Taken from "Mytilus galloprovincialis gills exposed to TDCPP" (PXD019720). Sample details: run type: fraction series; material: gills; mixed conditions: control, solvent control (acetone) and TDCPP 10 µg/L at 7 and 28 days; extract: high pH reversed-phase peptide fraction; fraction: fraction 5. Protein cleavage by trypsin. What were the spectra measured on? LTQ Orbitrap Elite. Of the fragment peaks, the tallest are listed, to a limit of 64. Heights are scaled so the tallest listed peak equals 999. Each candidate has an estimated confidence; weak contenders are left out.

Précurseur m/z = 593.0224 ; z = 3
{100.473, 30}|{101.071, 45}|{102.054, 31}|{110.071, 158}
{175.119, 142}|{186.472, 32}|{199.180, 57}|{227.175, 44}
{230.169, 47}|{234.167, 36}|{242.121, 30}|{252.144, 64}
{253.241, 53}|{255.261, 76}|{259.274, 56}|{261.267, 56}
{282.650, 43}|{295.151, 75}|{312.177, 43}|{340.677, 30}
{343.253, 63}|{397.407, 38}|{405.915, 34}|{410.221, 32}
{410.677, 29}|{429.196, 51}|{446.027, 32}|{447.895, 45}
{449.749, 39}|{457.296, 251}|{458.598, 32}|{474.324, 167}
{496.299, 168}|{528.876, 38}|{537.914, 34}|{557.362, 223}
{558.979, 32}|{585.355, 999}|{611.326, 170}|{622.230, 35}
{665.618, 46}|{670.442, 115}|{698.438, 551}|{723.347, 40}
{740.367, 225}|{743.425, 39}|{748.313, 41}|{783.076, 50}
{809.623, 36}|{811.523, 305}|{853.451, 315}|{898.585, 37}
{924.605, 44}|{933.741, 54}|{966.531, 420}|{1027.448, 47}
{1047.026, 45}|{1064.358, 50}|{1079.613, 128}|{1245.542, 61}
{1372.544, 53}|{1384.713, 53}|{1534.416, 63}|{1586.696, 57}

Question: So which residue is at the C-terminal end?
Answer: That is arginine (R).

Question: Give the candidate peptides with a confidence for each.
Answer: [TMT6plex]-INQIILLEDAIHR, 0.99

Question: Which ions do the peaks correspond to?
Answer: [(101.071, "immonium Q"), (102.054, "immonium E"), (110.071, "immonium H"), (175.119, "y1"), (199.180, "int(II-CO)"), (227.175, "int(II)"), (230.169, "tag ion"), (295.151, "y2-NH3"), (312.177, "y2"), (343.253, "b1"), (429.196, "int(LEDA)"), (457.296, "b2"), (496.299, "y4"), (557.362, "a3"), (585.355, "b3"), (611.326, "y5"), (670.442, "a4"), (698.438, "b4"), (723.347, "y6-NH3"), (740.367, "y6"), (811.523, "b5"), (853.451, "y7"), (924.605, "b6"), (966.531, "y8"), (1079.613, "y9")]

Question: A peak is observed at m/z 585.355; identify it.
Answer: The signal at m/z 585.355 is annotated b3: the first 3 residues (INQ), charge 1+.